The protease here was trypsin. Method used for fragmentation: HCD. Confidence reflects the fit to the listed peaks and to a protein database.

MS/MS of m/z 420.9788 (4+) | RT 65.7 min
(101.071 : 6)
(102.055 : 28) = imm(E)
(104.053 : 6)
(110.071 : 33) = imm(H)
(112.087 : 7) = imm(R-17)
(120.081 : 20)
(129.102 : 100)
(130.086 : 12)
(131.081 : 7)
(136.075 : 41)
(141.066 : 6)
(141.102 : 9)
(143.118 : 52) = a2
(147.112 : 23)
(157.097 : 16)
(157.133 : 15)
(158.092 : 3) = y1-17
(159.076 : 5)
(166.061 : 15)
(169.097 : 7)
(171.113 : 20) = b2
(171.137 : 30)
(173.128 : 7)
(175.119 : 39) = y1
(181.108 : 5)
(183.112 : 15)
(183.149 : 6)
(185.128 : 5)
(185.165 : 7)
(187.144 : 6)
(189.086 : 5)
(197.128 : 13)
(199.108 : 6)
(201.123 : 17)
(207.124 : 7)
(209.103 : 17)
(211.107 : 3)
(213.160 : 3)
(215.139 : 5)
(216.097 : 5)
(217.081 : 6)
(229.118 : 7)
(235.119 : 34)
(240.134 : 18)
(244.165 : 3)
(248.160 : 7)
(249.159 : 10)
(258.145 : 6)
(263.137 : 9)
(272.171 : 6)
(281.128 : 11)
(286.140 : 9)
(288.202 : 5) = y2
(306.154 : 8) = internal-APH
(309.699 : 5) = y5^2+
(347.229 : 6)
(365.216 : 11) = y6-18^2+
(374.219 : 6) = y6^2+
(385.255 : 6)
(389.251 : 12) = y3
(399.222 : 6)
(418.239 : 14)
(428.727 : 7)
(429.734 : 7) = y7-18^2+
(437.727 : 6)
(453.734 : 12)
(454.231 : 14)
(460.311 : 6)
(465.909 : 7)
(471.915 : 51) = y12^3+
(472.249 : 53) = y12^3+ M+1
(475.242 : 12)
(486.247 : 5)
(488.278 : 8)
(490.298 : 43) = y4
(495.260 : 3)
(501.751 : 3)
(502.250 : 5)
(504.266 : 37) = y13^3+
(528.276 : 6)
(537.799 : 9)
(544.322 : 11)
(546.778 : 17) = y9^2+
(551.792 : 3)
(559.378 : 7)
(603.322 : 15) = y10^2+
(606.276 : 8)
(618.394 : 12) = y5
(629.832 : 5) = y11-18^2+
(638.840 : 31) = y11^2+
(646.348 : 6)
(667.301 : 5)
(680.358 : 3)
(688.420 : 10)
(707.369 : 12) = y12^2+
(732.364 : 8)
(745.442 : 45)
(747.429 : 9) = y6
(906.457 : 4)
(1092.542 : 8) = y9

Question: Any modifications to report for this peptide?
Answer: Negative.

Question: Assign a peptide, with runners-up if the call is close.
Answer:
  VAPHALSEEEKTTLR | 0.99